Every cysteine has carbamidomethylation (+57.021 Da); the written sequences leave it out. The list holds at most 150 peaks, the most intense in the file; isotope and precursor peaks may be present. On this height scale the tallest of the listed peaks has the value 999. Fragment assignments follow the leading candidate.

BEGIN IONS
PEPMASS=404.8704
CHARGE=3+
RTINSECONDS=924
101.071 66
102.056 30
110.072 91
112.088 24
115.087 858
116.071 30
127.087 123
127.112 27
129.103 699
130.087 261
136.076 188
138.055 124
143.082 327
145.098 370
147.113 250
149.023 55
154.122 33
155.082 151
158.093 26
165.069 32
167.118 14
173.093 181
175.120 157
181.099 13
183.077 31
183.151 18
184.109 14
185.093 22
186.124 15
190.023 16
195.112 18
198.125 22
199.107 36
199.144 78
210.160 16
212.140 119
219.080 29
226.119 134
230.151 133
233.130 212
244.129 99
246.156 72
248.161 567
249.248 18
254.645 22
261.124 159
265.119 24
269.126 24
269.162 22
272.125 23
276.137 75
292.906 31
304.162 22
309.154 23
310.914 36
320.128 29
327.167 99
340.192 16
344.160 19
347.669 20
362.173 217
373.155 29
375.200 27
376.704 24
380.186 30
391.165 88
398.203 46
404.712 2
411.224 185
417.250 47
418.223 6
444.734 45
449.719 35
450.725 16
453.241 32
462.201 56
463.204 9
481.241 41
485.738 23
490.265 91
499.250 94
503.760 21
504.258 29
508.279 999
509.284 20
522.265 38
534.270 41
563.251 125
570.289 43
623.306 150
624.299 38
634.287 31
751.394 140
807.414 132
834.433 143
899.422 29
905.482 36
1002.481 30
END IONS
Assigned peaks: 147.11: y1 +K, 248.16: y2 +T, 411.22: y3 +Y, 508.28: y4 +P, 254.65: y4++, 623.31: y5 +D, 751.39: y6 +K, 449.72: y7++ +M(ox), 143.08: b2 +AA, 244.13: b3 +T, 462.20: b5 +AM(ox), 129.10: y1-H2O, 130.09: y1-NH3, 230.15: y2-H2O, 116.07: y2-NH3++, 490.27: y4-H2O, 834.43: y7-CH4SO, 226.12: b3-H2O, 398.20: b5-CH4SO, 344.16: b7-H2O++, 115.09: a2, 145.10: internal-AT-CO, 155.08: internal-AT-H2O, 173.09: internal-AT, 219.08: internal-AM(ox), 233.13: internal-PY-CO, 261.12: internal-PY, 265.12: internal-YT, 276.14: internal-M(ox)K, 320.13: internal-TAM(ox), 362.17: internal-PYT, 391.17: internal-M(ox)KD, 136.08: immonium Y, 463.20: b5 iso1, 509.28: y4 iso1
Peptide call: AATAM(ox)KDPYTK, near certain
Mods: oxidation on M5 | Chemical formula: C52H85N13O18S | Theoretical neutral mass: 1211.5856 Da | Error: +3.1 ppm | Intensity explained: 73% | Cleavages seen: 9 of 10 | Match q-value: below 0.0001 | Observed mass: 1211.589 Da | Residues the ladder does not order: none

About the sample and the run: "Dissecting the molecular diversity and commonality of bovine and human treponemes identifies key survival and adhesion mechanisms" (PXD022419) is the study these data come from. Experimental condition: material: cell pellet. Digestion of the proteins employed trypsin. The mass spectrometer used for acquisition was Q Exactive.